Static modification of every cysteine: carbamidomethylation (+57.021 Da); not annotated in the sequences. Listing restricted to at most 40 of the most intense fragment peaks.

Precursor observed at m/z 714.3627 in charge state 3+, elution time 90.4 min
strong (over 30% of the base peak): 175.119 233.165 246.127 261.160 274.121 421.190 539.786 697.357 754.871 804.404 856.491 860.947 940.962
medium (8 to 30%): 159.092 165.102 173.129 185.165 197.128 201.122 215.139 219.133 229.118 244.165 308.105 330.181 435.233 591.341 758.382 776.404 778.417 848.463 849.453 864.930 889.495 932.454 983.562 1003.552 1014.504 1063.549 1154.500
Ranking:
1. IFCLVDTVDAITSDRPYR, 99%
PTMs: only the fixed ones; Error: +1.9 ppm; Share of listed intensity explained: 70%; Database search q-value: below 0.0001; Organism: Myxococcus xanthus
Peak assignments: {"173.13": "TV-CO internal", "175.12": "y1", "197.13": "IT-H2O internal", "201.12": "TV internal", "215.14": "IT internal", "233.17": "a2", "246.13": "CL-CO internal", "261.16": "b2", "274.12": "CL internal", "308.11": "FC internal", "421.19": "b3", "435.23": "y3", "539.79": "y9++", "591.34": "y4", "697.36": "y12++", "754.87": "y13++", "804.40": "y14++", "860.95": "y15++", "932.45": "y16-NH3++", "940.96": "y16++", "1014.50": "y17++"}

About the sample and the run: The specimen is from Myxococcus xanthus DK 1622. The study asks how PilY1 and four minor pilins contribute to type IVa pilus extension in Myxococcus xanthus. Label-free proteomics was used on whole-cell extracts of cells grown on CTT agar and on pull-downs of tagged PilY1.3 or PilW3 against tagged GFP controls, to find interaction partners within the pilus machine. Recorded for this sample: strain: DK1622 derivative. The protease here was trypsin. The measurements were made on Q Exactive.